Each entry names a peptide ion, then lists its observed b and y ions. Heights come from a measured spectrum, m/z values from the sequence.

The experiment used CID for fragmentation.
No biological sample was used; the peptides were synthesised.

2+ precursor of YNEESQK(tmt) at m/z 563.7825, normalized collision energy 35
278.114:40 [b2]
360.708:3 [y4^2+]
376.276:100 [y1]
407.156:29 [b3]
425.229:13 [y5^2+]
482.251:18 [y6^2+]
504.334:45 [y2]
536.199:44 [b4]
591.366:97 [y3]
623.231:18 [b5]
720.409:48 [y4]
751.289:22 [b6]
849.452:43 [y5]
963.494:1 [y6]

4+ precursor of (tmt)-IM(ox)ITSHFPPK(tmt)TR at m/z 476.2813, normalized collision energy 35
175.119:10 [y1]
343.254:14 [b1]
365.742:10 [y4^2+]
371.224:33 [y7^3+]
400.235:14 [y8^3+]
414.269:100 [y5^2+]
433.917:24 [y9^3+]
464.760:81 [b6^2+]
471.612:14 [y10^3+]
487.803:95 [y6^2+]
490.290:24 [b2]
520.624:5 [y11^3+]
538.294:24 [b7^2+]
542.986:14 [b10^3+]
556.332:57 [y7^2+]
576.669:14 [b11^3+]
599.848:48 [y8^2+]
603.374:14 [b3]
635.347:19 [b9^2+]
650.372:24 [y9^2+]
704.421:10 [b4]
706.914:5 [y10^2+]
791.453:10 [b5]
827.530:10 [y5]

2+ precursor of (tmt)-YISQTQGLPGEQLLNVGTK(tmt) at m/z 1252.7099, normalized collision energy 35
376.276:5 [y1]
393.234:2 [b1]
506.318:10 [b2]
534.345:13 [y3]
593.350:5 [b3]
633.413:6 [y4]
692.904:2 [y11^2+]
721.408:5 [b4]
747.456:14 [y5]
777.956:3 [y13^2+]
822.456:5 [b5]
841.986:1 [y14^2+]
860.540:11 [y6]
950.514:15 [b6]
956.539:5 [y16^2+]
973.624:7 [y7]
1007.536:28 [b7]
1101.683:5 [y8]
1120.620:91 [b8]
1217.673:2 [b9]
1230.725:18 [y9]
1274.694:3 [b10]
1287.747:2 [y10]
1384.800:100 [y11]
1403.737:8 [b11]
1497.884:5 [y12]
1531.795:1 [b12]
1554.905:17 [y13]
1644.879:6 [b13]
1682.964:3 [y14]
1757.964:12 [b14]
1784.011:6 [y15]
1872.006:3 [b15]
1971.075:13 [b16]
1999.102:8 [y17]

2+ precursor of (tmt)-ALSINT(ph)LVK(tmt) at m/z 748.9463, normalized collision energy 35
301.207:18 [b1]
376.276:100 [y1]
414.291:30 [b2]
442.246:2 [y5^2+]
475.344:37 [y2]
498.788:2 [y6^2+]
501.323:16 [b3]
542.304:4 [y7^2+]
588.428:98 [y3]
598.846:2 [y8^2+]
614.407:34 [b4]
728.450:38 [b5]
769.442:3 [y4]
883.485:6 [y5]
909.464:2 [b6]
996.569:8 [y6]
1083.601:25 [y7]
1121.617:55 [b8]
1196.685:12 [y8]

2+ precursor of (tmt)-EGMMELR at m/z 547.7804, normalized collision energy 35
175.119:9 [y1]
288.203:69 [y2]
359.213:5 [b1]
416.234:4 [b2]
417.246:1 [y3]
678.315:16 [b4]
679.327:4 [y5]
736.348:10 [y6]
807.358:100 [b5]
920.442:13 [b6]

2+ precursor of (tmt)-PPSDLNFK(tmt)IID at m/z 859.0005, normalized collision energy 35
511.308:2 [b3]
626.335:53 [b4]
679.398:48 [b8^2+]
695.893:1 [y10^2+]
717.471:7 [y4]
735.940:82 [b9^2+]
739.419:4 [b5]
792.482:100 [b10^2+]
864.539:1 [y5]
978.582:5 [y6]
1000.530:5 [b7]
1091.666:39 [y7]
1206.693:2 [y8]
1293.725:2 [y9]
1390.778:11 [y10]
1470.872:2 [b9]

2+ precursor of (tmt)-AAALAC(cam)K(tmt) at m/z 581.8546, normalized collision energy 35
301.207:21 [b1]
372.244:34 [b2]
376.276:100 [y1]
396.236:5 [y5^2+]
443.282:44 [b3]
536.306:74 [y2]
556.366:49 [b4]
607.344:52 [y3]
627.403:26 [b5]
720.428:39 [y4]
787.433:38 [b6]
791.465:30 [y5]
862.502:38 [y6]

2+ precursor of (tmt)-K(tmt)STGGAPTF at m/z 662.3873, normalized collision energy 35
267.134:7 [y2]
364.187:30 [y3]
416.768:7 [b4^2+]
435.224:2 [y4]
445.279:21 [b5^2+]
480.798:89 [b6^2+]
529.324:21 [b7^2+]
579.848:100 [b8^2+]
587.428:8 [b1]
674.460:2 [b2]
737.346:1 [y8]
775.508:3 [b3]
832.529:4 [b4]
889.551:14 [b5]
960.588:98 [b6]

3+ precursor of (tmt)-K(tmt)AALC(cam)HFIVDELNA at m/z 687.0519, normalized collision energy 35
570.342:21 [b6^2+]
643.876:21 [b7^2+]
700.418:53 [b8^2+]
701.345:16 [y12^2+]
749.952:68 [b9^2+]
807.466:47 [b10^2+]
871.987:74 [b11^2+]
928.529:100 [b12^2+]

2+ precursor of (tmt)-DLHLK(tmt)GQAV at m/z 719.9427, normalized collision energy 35
345.197:28 [b1]
458.281:12 [b2]
491.306:3 [y7^2+]
533.345:55 [b5^2+]
547.848:12 [y8^2+]
561.855:16 [b6^2+]
595.340:22 [b3]
625.885:100 [b7^2+]
661.403:81 [b8^2+]
708.424:14 [b4]
731.461:23 [y5]
844.545:22 [y6]
981.604:18 [y7]
1065.682:1 [b5]
1094.688:24 [y8]

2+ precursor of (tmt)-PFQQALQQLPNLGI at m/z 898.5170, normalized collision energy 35
513.303:50 [y5]
602.350:3 [b3]
626.387:21 [y6]
730.409:3 [b4]
754.446:11 [y7]
801.446:6 [b5]
882.504:11 [y8]
914.530:15 [b6]
995.588:3 [y9]
1042.588:14 [b7]
1066.625:3 [y10]
1170.647:21 [b8]
1283.731:100 [b9]

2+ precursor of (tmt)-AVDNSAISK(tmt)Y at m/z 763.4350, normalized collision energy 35
301.207:17 [b1]
400.276:15 [b2]
405.750:1 [y5^2+]
515.303:100 [b3]
539.339:12 [y2]
563.801:2 [y8^2+]
613.335:2 [y9^2+]
626.371:51 [y3]
629.346:13 [b4]
672.898:73 [b9^2+]
716.378:22 [b5]
739.455:21 [y4]
787.415:21 [b6]
810.492:16 [y5]
897.524:15 [y6]
900.499:24 [b7]
987.531:8 [b8]
1011.567:93 [y7]
1126.594:21 [y8]
1225.663:14 [y9]

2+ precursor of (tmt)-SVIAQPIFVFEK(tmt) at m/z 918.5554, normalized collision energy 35
317.202:10 [b1]
376.276:10 [y1]
416.271:22 [b2]
505.318:7 [y2]
529.355:30 [b3]
600.392:31 [b4]
618.863:2 [y8^2+]
652.387:20 [y3]
710.924:1 [y10^2+]
728.450:65 [b5]
751.455:10 [y4]
825.503:2 [b6]
898.524:11 [y5]
938.587:6 [b7]
1011.608:4 [y6]
1085.656:8 [b8]
1108.660:100 [y7]
1184.724:8 [b9]
1236.719:14 [y8]
1307.756:25 [y9]
1331.792:3 [b10]
1420.840:12 [y10]
1460.835:5 [b11]
1519.909:3 [y11]

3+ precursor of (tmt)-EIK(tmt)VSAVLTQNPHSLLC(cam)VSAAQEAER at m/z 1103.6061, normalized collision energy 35
359.213:7 [b1]
375.199:7 [y3]
415.281:2 [b3^2+]
464.815:5 [b4^2+]
472.297:5 [b2]
504.241:12 [y4]
508.331:14 [b5^2+]
543.850:33 [b6^2+]
560.756:2 [y10^2+]
593.384:48 [b7^2+]
632.300:14 [y5]
649.926:50 [b8^2+]
700.450:33 [b9^2+]
703.337:26 [y6]
717.356:2 [y13^2+]
764.479:48 [b10^2+]
774.374:36 [y7]
785.886:19 [y14^2+]
821.501:100 [b11^2+]
829.555:14 [b3]
834.412:79 [y15^2+]
861.406:93 [y8]
870.027:10 [b12^2+]
891.434:10 [y16^2+]
928.623:21 [b4]
938.556:93 [b13^2+]
955.463:7 [y17^2+]
960.474:48 [y9]
982.073:26 [b14^2+]
1005.987:29 [y18^2+]
1015.655:24 [b5]
1038.615:57 [b15^2+]
1062.529:26 [y19^2+]
1086.692:64 [b6]
1095.156:26 [b16^2+]
1120.505:90 [y10]
1147.582:2 [y21^2+]
1175.172:12 [b17^2+]
1185.761:33 [b7]
1191.098:7 [y22^2+]
1224.706:57 [b18^2+]
1233.589:76 [y11]
1240.632:7 [y23^2+]
1268.222:19 [b19^2+]
1298.845:43 [b8]
1303.741:19 [b20^2+]
1339.259:36 [b21^2+]
1346.673:60 [y12]
1399.892:17 [b9]
1403.288:10 [b22^2+]
1419.261:12 [y24^2+]
1433.705:98 [y13]
1467.810:33 [b23^2+]
1475.803:12 [y25^2+]
1503.328:2 [b24^2+]
1527.951:29 [b10]
1567.850:71 [b25^2+]
1570.764:26 [y14]
1641.994:81 [b11]
1667.817:67 [y15]
1781.860:17 [y16]
1909.918:5 [y17]